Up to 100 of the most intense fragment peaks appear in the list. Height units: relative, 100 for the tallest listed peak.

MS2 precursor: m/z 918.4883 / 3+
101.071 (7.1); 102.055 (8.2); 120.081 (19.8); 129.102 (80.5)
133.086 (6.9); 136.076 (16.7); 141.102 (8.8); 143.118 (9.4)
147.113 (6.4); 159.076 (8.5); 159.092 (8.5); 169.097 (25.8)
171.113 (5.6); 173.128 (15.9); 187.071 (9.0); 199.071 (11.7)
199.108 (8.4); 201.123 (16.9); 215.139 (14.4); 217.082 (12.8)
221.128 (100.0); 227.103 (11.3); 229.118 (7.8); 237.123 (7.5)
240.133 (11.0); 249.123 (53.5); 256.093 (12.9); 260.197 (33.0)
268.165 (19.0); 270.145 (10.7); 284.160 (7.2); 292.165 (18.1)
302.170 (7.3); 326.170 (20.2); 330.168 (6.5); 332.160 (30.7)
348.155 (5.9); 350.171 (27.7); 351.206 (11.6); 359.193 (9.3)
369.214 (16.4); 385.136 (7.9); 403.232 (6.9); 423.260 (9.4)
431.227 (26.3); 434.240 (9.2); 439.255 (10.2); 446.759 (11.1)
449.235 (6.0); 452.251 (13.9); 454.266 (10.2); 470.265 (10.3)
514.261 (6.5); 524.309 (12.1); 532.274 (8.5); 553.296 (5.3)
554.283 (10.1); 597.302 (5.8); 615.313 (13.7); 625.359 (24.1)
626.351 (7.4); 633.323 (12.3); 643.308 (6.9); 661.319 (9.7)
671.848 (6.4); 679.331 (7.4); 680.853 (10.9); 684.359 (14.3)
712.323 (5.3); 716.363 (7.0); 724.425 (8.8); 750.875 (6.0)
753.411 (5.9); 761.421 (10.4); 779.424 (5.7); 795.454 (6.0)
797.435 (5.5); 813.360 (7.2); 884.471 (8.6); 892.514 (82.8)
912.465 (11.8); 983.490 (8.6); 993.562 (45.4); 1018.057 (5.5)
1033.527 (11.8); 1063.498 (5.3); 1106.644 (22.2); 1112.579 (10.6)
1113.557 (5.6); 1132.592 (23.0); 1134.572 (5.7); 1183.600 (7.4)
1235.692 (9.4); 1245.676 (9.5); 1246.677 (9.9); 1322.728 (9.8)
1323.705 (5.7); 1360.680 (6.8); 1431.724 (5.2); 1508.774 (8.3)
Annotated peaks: y2 = 260.197 | y3 = 423.260 | y4 = 524.309 | y5 = 625.359 | y6 = 724.425 | y7 = 795.454 | y8 = 892.514 | y8++ = 446.759 | y9 = 993.562 | y10 = 1106.644 | y11 = 1235.692 | y12 = 1322.728 | y14 = 1508.774 | b2 = 249.123 | b3 = 350.171 | b4 = 449.235 | b6 = 679.331 | b9 = 1033.527 | b10 = 1132.592 | b11 = 1245.676 | b12 = 1360.680 | b12++ = 680.853 | b13 = 1431.724 | b13++ = 716.363 | b3-H2O = 332.160 | b4-H2O = 431.227 | b5-H2O = 532.274 | b6-H2O = 661.319 | b12-H2O++ = 671.848 | b14-H2O++ = 750.875 | a2 = 221.128 | PA-CO internal = 141.102 | AV-CO internal = 143.118 | AS internal = 159.076 | PA internal = 169.097 | AV internal = 171.113 | TV-CO internal = 173.128 | DA internal = 187.071 | SE-H2O internal = 199.071 | TP internal = 199.108 | TV internal = 201.123 | LT internal = 215.139 | SE internal = 217.082 | PE internal = 227.103 | EV internal = 229.118 | PAV internal = 268.165 | TPA internal = 270.145 | TVT-H2O internal = 284.160 | YK internal = 292.165 | TVT internal = 302.170 | PEV internal = 326.170 | VTE internal = 330.168 | TEK internal = 359.193 | TPAV internal = 369.214 | PEVI internal = 439.255 | KPEV internal = 454.266 | PEVID internal = 554.283 | PAVTTY internal = 633.323 | imm(E) = 102.055 | imm(F) = 120.081 | imm(Y) = 136.076 | b11 iso1 = 1246.677
Call: TFTVTEKPEVIDASELTPAVTTYKL
P(correct): 0.99
Backbone bonds with an ion: 19 of 24
Protein's organism: Streptococcus sp.
Specificity: one end was not made by the enzyme

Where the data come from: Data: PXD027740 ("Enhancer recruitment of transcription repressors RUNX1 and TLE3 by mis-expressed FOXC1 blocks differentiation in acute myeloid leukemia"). Derived from Homo sapiens. Recorded for this sample: strain: Fujioka; material: cultured cells, crosslinked nuclear lysate; clinical group: acute myeloid leukemia; treatment: FOXC1 antibody pull-down; extract: RIME immunoprecipitate. The digestion used trypsin. Precursors were fragmented using HCD; instrument: Q Exactive.